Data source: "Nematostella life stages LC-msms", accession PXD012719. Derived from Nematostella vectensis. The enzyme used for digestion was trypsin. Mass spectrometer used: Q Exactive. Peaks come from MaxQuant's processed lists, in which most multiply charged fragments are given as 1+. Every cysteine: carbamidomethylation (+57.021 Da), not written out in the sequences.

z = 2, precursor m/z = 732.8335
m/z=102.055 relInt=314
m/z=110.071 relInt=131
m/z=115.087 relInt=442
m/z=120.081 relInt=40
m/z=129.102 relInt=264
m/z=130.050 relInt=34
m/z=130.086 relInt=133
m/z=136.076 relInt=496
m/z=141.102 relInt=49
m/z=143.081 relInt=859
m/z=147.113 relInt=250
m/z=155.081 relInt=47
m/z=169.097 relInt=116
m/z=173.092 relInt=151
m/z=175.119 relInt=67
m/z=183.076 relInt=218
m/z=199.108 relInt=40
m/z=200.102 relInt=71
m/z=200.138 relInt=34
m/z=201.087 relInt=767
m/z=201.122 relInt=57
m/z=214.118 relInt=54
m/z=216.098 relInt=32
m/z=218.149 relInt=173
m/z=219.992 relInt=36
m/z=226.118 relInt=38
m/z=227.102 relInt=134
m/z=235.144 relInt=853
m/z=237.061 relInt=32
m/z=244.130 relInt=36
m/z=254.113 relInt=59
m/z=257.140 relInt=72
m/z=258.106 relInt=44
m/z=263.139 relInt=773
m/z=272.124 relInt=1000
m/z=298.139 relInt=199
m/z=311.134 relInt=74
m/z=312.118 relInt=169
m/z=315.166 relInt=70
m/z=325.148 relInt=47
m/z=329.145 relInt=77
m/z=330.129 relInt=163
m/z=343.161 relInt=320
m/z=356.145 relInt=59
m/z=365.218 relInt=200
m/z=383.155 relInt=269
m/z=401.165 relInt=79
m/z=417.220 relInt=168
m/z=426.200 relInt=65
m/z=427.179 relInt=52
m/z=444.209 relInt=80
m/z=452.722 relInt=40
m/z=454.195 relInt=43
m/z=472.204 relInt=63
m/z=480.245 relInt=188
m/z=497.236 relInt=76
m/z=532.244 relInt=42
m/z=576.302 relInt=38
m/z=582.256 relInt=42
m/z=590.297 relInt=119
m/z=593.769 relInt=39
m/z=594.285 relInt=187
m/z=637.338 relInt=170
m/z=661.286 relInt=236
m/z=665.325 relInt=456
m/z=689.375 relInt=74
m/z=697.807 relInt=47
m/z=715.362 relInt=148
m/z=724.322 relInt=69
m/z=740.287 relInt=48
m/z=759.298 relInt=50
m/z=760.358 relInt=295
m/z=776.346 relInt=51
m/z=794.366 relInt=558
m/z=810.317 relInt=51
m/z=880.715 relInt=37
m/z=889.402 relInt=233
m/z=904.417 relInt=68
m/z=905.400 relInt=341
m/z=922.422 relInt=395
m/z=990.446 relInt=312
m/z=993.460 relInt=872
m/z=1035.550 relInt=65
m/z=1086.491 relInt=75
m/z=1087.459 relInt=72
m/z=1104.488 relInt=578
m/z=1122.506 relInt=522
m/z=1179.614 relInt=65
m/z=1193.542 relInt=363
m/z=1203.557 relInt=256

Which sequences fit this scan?
1) AAEAEAQEANDFAK, 99%

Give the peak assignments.
y1 at 147.11; y2 at 218.15; y3 at 365.22; y4 at 480.25; y5 at 594.29; y6 at 665.33; y7 at 794.37; y8 at 922.42; y9 at 993.46; y9^2 at 497.24; y10 at 1122.51; y11 at 1193.54; b2 at 143.08; b3 at 272.12; b4 at 343.16; b5 at 472.20; y1-18 at 129.10; y1-17 at 130.09; y2-18 at 200.14; y2-17 at 201.12; y8-18 at 904.42; y8-17 at 905.40; y10-18 at 1104.49; b3-18 at 254.11; b4-18 at 325.15; b5-18 at 454.20; a2 at 115.09; a3 at 244.13; a4 at 315.17; a5 at 444.21; parent-17^2 at 724.32; AE-28 internal at 173.09; AE-18 internal at 183.08; AQ internal at 200.10; AE internal at 201.09; QE internal at 258.11; EAQ-18 internal at 311.13; EAE-18 internal at 312.12; EAQ internal at 329.15; EAE internal at 330.13; AEAE internal at 401.17; Imm-E at 102.06; Imm-F at 120.08

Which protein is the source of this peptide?
Aspartate--tRNA ligase, cytoplasmic (NEMVEDRAFT_v1g205625, A7S265), residues 22 to 35.